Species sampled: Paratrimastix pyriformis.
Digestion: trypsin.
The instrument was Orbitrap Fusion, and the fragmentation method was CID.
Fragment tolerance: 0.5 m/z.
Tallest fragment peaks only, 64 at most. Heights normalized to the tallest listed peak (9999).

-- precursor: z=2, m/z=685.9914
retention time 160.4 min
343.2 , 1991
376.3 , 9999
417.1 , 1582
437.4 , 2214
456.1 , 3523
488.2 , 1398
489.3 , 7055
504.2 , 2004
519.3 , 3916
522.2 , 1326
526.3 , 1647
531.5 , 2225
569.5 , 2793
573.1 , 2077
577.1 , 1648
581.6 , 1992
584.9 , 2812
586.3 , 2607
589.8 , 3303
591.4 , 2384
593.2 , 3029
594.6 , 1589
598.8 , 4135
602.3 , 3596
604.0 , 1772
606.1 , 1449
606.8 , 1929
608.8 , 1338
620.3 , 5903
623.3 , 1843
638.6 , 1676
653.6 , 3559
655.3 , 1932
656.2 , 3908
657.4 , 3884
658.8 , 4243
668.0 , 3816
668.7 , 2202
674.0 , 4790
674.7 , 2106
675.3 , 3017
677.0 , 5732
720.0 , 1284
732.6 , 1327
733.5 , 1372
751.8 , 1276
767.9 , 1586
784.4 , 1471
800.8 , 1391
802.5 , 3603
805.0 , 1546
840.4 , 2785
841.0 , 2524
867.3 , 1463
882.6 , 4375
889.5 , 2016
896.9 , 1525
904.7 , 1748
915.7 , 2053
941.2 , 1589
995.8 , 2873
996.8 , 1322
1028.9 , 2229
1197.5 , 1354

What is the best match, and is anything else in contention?
[TMT6plex]-LLISLLIK[TMT6plex]
Estimated confidence: 0.99

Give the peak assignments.
376.3 (y1), 489.3 (y2), 677.0 (p-H2O(2+)), 882.6 (b6), 802.5 (y5), 602.3 (y3), 456.1 (b2), 995.8 (b7), 569.5 (b3), 915.7 (y6), 343.2 (b1), 996.8 (b7 iso1)

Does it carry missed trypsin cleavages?
None were missed.

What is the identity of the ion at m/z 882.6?
Identity of m/z 882.6: b6 - the first 6 residues (LLISLL), charge 1+.

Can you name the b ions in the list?
b1, b2, b3, b6 and b7.

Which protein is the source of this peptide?
High affinity cAMP-specific 3 (PAPYR_314, A0ABQ8UVD9), residues 782 to 789; the same sequence is also encoded elsewhere (other genes: 1).